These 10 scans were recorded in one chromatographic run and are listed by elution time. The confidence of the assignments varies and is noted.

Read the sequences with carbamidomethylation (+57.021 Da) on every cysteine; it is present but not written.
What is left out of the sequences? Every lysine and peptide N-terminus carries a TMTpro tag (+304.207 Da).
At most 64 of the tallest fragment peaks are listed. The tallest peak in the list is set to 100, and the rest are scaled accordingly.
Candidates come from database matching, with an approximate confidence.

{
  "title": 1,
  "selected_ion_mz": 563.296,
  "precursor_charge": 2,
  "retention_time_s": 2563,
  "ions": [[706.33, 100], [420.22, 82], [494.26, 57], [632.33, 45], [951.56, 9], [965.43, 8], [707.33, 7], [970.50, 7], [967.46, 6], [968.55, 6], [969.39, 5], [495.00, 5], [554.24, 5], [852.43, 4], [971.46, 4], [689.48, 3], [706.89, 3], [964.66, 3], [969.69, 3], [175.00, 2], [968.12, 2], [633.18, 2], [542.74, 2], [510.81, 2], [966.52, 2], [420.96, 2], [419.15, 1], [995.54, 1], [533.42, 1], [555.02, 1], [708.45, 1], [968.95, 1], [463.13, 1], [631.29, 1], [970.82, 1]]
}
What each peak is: {"175.00": "y1", "494.26": "y4", "706.33": "y6", "420.22": "b1", "632.33": "b3", "689.48": "b4", "852.43": "b5", "951.56": "b6", "554.24": "precursor-H2O++", "633.18": "b3 13C"}
Sequences that fit:
1. DPDGYVR	likely

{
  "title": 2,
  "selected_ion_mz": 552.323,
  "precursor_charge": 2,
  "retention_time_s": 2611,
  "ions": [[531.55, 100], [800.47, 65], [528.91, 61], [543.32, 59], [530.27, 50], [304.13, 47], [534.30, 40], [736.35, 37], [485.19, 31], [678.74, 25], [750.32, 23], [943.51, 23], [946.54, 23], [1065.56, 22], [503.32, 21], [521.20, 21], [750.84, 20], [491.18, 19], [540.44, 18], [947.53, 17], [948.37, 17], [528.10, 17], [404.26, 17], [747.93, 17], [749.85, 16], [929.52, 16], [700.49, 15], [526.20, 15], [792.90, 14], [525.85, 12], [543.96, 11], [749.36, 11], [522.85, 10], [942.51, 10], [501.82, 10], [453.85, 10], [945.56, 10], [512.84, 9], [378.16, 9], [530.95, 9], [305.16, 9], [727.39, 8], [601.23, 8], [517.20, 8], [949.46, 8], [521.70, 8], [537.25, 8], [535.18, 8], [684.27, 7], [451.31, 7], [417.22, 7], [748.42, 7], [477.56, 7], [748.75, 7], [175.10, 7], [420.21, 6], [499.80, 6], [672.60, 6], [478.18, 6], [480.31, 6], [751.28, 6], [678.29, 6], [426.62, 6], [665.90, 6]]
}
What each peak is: none
Sequences that fit: none found

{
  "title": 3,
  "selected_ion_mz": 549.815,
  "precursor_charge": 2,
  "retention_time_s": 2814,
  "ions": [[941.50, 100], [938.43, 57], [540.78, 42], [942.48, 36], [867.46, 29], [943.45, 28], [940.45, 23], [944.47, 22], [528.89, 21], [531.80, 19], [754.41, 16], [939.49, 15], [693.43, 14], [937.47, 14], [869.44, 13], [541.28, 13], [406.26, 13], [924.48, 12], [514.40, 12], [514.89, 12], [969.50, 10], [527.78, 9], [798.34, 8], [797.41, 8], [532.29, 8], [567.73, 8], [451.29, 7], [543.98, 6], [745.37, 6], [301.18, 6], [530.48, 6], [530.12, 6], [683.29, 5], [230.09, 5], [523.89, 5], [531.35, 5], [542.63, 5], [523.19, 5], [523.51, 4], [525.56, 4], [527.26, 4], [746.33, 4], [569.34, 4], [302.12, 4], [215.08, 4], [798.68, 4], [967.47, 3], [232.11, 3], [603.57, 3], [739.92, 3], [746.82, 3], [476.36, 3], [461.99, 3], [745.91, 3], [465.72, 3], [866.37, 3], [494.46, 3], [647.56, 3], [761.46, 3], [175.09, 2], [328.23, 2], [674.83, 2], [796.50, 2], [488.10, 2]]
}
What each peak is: {"175.09": "y1", "232.11": "y2", "693.43": "y7", "406.26": "b1", "569.34": "b2", "683.29": "b4", "754.41": "b5", "867.46": "b6", "924.48": "b7", "215.08": "y2-NH3", "328.23": "y3-NH3", "540.78": "precursor-H2O++"}
Sequences that fit:
1. TYGGALGR	likely

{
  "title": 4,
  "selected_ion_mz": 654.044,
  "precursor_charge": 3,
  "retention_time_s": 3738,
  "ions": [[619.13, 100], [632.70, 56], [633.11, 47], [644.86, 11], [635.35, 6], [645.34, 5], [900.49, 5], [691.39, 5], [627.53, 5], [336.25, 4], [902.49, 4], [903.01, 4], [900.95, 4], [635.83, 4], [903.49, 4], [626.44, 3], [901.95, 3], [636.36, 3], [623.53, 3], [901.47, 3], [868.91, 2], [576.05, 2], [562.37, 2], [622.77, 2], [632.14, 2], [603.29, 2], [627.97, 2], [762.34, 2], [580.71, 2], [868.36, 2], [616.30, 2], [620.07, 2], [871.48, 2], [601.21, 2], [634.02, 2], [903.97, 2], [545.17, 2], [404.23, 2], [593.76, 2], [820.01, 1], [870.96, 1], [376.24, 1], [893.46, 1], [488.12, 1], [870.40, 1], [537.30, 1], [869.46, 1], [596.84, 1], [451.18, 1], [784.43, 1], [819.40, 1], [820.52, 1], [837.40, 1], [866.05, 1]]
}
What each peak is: {"691.39": "b4", "562.37": "b5++"}
Sequences that fit:
1. AVTDKPSFIAM[+15.9949]R	very likely
Calculated monoisotopic mass: 1959.1109 Da
Matched intensity: 2%

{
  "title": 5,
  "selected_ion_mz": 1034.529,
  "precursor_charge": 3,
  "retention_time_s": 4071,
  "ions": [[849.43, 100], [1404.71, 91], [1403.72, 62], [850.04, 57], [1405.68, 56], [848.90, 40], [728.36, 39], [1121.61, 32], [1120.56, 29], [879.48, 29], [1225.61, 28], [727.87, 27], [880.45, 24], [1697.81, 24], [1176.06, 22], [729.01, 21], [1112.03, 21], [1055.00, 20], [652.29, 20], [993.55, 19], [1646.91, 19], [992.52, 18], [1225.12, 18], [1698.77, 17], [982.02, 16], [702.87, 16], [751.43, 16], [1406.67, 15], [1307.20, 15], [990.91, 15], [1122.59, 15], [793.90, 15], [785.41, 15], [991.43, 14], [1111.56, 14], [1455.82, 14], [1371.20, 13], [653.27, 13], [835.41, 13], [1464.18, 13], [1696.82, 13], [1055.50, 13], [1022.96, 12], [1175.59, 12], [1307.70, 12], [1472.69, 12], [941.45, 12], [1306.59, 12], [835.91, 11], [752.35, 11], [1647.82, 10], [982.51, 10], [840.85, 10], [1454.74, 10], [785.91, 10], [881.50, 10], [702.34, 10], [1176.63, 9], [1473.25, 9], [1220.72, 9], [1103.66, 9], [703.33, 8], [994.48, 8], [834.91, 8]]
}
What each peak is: none
Sequences that fit: no confident match

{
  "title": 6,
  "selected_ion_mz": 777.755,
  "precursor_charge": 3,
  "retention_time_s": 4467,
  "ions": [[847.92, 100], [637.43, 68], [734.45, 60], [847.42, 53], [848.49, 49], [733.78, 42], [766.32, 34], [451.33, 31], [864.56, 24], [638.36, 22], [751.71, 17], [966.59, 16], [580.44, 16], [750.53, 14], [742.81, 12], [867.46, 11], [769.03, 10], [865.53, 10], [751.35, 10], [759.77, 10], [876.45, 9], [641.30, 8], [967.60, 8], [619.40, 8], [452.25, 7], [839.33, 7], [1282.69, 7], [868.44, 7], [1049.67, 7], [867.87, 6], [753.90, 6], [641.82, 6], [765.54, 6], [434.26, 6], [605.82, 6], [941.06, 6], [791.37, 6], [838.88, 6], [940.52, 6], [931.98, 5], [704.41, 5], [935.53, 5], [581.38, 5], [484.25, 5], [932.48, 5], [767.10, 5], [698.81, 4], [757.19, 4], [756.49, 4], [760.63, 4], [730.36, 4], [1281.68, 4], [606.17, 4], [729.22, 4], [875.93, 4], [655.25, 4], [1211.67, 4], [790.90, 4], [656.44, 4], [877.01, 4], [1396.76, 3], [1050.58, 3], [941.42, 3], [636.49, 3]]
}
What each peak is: none
Sequences that fit: no reliable match

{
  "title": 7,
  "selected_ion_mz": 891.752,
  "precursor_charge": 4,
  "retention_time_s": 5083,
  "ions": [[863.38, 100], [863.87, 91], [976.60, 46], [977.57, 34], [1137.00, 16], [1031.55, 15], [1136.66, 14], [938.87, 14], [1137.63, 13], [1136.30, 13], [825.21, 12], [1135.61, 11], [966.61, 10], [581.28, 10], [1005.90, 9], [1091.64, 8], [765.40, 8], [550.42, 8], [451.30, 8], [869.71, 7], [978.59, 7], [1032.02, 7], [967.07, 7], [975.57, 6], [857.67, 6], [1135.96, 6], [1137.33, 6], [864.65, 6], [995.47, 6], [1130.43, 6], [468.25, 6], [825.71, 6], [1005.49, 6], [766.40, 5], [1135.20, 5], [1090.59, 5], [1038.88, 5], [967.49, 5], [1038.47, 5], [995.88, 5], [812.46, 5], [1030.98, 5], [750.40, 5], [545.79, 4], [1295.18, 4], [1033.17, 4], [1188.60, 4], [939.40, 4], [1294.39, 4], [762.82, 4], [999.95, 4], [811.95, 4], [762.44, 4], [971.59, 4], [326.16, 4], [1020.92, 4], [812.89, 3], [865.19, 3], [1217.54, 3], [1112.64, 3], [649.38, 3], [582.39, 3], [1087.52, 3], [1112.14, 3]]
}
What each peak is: none
Sequences that fit: no reliable match

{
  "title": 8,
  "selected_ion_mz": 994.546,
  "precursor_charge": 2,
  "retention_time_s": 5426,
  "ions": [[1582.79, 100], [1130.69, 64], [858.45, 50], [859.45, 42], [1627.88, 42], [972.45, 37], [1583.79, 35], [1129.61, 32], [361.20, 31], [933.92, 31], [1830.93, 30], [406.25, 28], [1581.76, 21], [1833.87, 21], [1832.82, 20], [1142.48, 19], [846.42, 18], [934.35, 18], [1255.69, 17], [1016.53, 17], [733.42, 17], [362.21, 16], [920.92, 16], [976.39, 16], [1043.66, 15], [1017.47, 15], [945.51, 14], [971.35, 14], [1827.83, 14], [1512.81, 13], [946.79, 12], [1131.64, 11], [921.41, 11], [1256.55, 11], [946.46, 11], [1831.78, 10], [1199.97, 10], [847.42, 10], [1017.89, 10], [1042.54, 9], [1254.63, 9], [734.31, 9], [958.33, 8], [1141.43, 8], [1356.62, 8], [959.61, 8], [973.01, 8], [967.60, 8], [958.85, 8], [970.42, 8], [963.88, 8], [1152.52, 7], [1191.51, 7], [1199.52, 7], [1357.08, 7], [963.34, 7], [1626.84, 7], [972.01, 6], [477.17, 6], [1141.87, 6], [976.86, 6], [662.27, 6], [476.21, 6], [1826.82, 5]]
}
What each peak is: none
Sequences that fit: unassigned

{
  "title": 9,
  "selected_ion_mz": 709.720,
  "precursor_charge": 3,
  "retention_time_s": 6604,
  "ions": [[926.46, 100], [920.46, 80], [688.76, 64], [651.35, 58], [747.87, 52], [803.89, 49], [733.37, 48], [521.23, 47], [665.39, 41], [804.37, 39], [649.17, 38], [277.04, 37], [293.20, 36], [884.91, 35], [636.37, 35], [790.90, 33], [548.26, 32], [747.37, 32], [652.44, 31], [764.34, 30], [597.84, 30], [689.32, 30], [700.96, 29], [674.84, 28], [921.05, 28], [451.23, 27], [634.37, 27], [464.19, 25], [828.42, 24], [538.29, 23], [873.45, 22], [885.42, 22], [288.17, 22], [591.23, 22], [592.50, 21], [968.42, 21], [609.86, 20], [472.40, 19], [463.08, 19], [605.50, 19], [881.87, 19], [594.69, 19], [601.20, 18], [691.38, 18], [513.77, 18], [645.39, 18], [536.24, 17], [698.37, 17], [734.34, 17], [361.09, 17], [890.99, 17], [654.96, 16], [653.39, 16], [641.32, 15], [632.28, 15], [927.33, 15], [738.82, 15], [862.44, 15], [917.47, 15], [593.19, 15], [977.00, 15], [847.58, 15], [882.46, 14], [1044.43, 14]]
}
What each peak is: {"361.09": "y3", "634.37": "y5", "733.37": "y6", "592.50": "b3", "548.26": "b8++", "597.84": "b9++", "641.32": "b10++", "747.87": "b12++", "977.00": "b16++", "828.42": "y7-H2O", "521.23": "y4 or b2", "803.89": "y15++ or b13++", "734.34": "y6 13C"}
Sequences that fit:
1. SEAFDAAVVSLVLCSVR	likely

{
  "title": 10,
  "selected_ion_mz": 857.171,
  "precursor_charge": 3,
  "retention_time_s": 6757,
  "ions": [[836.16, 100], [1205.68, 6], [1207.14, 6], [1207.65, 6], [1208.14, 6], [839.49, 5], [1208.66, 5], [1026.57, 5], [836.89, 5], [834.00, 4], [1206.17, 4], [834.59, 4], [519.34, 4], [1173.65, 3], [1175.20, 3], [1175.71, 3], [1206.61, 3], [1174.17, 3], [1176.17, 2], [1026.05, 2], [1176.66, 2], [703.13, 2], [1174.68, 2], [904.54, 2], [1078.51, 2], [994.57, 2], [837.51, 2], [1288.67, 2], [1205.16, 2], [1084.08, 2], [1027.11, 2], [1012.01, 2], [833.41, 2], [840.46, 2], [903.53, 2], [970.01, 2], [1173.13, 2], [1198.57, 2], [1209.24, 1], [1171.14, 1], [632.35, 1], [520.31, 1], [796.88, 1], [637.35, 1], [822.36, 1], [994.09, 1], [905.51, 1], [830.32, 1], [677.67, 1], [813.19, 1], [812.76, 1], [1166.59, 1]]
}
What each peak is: none
Sequences that fit: unknown

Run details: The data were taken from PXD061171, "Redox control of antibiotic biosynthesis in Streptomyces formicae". Source species: Streptomyces formicae. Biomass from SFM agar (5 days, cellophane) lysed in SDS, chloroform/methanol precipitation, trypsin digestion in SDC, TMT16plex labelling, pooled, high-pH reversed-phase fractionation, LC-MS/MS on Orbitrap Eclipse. Conditions of this sample: material: whole-cell biomass; medium: SFM agar; time: 5 days growth. The proteins underwent trypsin digestion. Instrument = Orbitrap Eclipse; fragmentation = CID. Fragment m/z values are accurate only to about 0.5.